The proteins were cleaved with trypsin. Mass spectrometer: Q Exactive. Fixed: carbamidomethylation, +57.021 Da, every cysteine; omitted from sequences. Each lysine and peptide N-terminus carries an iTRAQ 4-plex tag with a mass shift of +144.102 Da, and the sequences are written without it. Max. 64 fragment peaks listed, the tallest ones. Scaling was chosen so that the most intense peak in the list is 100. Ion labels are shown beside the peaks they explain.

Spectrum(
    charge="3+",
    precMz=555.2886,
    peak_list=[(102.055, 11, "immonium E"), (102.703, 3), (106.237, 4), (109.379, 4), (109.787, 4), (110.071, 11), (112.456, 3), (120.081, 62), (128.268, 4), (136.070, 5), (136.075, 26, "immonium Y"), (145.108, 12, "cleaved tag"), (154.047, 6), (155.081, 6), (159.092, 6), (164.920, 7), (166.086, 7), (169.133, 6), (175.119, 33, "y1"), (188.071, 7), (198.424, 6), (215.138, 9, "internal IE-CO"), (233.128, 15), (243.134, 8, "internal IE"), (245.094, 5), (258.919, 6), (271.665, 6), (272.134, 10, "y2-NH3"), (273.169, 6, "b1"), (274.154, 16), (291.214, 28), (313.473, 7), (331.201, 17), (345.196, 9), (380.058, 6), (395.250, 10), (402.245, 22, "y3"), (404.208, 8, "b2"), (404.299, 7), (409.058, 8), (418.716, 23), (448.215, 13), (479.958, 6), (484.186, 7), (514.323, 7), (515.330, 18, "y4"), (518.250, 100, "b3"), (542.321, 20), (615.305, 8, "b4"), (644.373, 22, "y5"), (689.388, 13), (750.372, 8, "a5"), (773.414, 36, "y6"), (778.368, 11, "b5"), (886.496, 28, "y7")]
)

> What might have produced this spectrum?
QMNPYIEEILNR
Reliability: 99%

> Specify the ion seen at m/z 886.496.
The peak at m/z 886.496 is assigned to y7, which represents the last 7 residues (IEEILNR), charge 1+.

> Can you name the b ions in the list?
b1, b2, b3, b4 and b5.